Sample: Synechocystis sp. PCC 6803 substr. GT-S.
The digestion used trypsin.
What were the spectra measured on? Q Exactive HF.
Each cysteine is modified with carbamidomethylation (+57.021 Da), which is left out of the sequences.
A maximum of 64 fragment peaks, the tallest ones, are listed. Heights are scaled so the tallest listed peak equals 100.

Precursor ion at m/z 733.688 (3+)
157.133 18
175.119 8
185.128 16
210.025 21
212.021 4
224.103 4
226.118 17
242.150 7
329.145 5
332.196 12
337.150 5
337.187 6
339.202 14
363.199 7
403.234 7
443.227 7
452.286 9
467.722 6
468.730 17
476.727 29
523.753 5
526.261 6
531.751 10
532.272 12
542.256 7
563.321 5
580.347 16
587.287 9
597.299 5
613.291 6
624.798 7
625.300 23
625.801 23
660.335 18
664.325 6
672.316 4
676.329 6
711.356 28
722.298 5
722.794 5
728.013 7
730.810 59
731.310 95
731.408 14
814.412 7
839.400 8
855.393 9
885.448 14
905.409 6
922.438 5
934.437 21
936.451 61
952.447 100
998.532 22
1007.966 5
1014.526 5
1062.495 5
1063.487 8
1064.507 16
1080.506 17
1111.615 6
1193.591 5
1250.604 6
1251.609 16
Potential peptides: unassigned